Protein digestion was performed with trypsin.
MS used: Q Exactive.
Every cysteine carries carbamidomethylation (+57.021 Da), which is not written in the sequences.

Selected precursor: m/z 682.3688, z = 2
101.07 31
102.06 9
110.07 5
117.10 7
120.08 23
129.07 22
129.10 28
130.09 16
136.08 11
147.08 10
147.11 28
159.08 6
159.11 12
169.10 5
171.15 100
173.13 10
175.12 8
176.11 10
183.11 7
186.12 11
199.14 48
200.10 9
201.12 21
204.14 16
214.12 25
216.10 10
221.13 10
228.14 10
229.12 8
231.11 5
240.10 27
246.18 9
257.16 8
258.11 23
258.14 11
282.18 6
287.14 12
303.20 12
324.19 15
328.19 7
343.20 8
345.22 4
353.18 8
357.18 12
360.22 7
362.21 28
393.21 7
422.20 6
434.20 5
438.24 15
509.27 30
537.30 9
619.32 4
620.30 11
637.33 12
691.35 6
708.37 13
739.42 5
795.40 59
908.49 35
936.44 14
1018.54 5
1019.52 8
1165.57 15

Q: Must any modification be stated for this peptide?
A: No, nothing to report.

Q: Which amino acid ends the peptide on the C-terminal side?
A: That is lysine (K).

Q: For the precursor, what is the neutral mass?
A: A neutral mass of 1362.723 Da follows from (m/z − 1.00728) × 2.

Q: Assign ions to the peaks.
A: 147.11: y1 | 362.21: y3 | 509.27: y4 | 637.33: y5 | 708.37: y6 | 795.40: y7 | 908.49: y8 | 1165.57: y10 | 199.14: b2 | 328.19: b3 | 129.10: y1-H2O | 130.09: y1-NH3 | 257.16: y2-H2O | 258.14: y2-NH3 | 619.32: y5-H2O | 620.30: y5-NH3 | 691.35: y6-NH3 | 1018.54: y9-H2O | 1019.52: y9-NH3 | 438.24: b4-H2O | 171.15: a2 | 159.08: int(SA) | 173.13: int(LS-CO) | 183.11: int(LS-H2O) | 200.10: int(AQ) | 201.12: int(LS) | 216.10: int(SQ) | 229.12: int(VE) | 240.10: int(EQ-H2O) | 258.11: int(EQ) | 287.14: int(SAQ) | 357.18: int(VEQ) | 434.20: int(SAQF) | 101.07: imm(Q) | 102.06: imm(E) | 120.08: imm(F)

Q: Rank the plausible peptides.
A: VVEQLSAQFSQK
Confidence in the match: confident